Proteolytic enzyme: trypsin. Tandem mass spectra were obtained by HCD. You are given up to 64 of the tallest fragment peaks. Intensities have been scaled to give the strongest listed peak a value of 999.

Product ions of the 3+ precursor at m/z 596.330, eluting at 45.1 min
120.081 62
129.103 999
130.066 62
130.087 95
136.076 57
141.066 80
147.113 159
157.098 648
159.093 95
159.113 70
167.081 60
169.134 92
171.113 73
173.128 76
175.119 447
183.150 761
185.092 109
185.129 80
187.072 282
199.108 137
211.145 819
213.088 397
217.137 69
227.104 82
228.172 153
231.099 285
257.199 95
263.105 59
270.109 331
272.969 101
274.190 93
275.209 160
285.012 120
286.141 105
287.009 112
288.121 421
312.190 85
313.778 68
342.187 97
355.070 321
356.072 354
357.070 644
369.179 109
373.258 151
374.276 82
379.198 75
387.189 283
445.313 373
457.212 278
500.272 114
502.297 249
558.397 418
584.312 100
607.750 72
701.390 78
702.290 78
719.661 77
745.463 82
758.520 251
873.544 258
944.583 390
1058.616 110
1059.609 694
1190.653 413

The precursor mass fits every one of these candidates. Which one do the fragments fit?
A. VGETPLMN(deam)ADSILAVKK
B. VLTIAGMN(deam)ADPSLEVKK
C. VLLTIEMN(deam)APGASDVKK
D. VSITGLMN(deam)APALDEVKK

Selected: A, VGETPLMN(deam)ADSILAVKK. Matched fragment ions of the b and y series: 13 for A, 3 for B, 3 for C and 3 for D.

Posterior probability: 0.90
Assigned peaks:
mz,ion
147.113,y1 +K
275.209,y2 +K
374.276,y3 +V
445.313,y4 +A
558.397,y5 +L
758.520,y7 +SI
873.544,y8 +D
944.583,y9 +A
1059.609,y10 +N(deam)
1190.653,y11 +M
157.098,b2 +VG
286.141,b3 +E
387.189,b4 +T
130.087,y1-NH3
257.199,y2-H2O
369.179,b4-H2O
129.103,a2
270.109,GET-H2O internal
288.121,GET internal
312.190,TPL internal
342.187,PLM internal
457.212,PLMN(deam) internal